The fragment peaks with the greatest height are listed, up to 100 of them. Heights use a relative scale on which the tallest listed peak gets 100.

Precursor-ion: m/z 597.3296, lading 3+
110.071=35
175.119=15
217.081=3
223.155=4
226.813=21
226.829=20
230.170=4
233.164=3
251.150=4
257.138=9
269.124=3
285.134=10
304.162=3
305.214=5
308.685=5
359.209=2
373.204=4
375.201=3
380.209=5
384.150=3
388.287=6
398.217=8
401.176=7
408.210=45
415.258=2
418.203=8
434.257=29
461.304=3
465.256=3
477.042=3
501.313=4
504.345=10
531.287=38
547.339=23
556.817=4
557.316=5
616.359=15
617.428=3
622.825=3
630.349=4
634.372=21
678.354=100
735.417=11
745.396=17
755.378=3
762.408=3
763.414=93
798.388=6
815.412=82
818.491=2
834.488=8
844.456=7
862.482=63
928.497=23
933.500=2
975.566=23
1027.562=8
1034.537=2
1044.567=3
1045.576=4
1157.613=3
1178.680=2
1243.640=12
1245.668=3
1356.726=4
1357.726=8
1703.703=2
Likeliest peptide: (+304.21)-EISEVIHFINER
Probability: 99%
Formula: C74[13C]7H129N19[15N]2O24
Intensity explained: 83%
Bonds covered: 11 of 11
Precursor neutral mass: 1788.967 Da
Identified fragments: 175.119 is y1, 304.162 is y2, 418.203 is y3, 531.287 is y4, 678.354 is y5, 815.412 is y6, 408.210 is y6++, 928.497 is y7, 1027.562 is y8, 1243.640 is y10, 1356.726 is y11, 434.257 is b1, 547.339 is b2, 634.372 is b3, 763.414 is b4, 862.482 is b5, 975.566 is b6, 556.817 is b7++, 630.349 is b8++, 401.176 is y3-NH3, 257.138 is y4-H2O++, 798.388 is y6-NH3, 616.359 is b3-H2O, 745.396 is b4-H2O, 735.417 is a4, 834.488 is a5, 217.081 is SE internal, 223.155 is IH-CO internal, 251.150 is IH internal, 285.134 is HF internal, 375.201 is FIN internal, 398.217 is IHF internal, 110.071 is imm. H, 305.214 is whole tag

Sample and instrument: The proteins had been digested by trypsin. Instrument = Orbitrap Fusion Lumos.